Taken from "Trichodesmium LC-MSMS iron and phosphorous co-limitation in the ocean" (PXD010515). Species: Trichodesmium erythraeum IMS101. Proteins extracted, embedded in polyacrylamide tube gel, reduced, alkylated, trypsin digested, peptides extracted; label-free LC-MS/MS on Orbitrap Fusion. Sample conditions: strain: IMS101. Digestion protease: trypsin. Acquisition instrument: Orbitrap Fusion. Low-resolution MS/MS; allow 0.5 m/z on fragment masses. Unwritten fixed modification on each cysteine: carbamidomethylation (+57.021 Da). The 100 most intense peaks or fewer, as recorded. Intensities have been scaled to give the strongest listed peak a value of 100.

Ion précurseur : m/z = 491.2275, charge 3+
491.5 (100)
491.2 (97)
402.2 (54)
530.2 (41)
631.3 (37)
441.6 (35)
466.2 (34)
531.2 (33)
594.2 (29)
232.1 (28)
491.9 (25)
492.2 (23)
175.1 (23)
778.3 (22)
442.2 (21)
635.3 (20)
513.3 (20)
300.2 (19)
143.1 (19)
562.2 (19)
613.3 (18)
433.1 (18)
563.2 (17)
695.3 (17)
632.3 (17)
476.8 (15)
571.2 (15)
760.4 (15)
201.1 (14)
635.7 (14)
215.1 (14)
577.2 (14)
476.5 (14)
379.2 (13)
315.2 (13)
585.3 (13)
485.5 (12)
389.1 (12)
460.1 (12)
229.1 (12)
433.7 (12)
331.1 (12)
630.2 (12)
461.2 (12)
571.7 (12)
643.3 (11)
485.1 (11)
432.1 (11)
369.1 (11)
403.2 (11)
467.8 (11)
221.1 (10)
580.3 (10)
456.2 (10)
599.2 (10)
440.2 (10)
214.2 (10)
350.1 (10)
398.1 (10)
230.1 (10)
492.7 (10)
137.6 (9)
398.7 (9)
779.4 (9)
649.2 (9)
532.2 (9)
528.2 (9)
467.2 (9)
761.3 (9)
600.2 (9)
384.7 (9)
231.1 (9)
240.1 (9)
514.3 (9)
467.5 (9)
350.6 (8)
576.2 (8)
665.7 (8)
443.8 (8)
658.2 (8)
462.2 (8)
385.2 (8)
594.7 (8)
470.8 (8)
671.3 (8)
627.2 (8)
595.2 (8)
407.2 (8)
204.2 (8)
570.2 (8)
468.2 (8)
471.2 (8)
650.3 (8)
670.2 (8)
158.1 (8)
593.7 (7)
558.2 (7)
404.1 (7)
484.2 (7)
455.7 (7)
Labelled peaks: y1 +R (175.1); y3 +GM[+15.9949] (379.2); y4 +S (466.2); y5 +Q (594.2); y6 +T (695.3); y8(2+) +VF (471.2); y10(2+) +EA (571.2); b2 +AC (232.1); b3 +V (331.1); b4 +E (460.1); b6 +AV (630.2); b12(2+) (649.2); y1-NH3 (158.1); y5-NH3 (577.2); b4-H2O (442.2); y5-H2O or b11(2+) (576.2); y4 13C (467.2)
Top candidate: ACVEAVFTQSGM[+15.9949]R (confidence 99%)
Calculated monoisotopic mass: 1470.6595 Da
Cleavages seen: 10 of 12
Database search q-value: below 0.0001
From protein: Transketolase-like (Tery_0721, Q118C1)
Species: Trichodesmium erythraeum
Observed mass: 1470.661 Da
Residues whose order the peaks leave open: A1-C2, G11-M12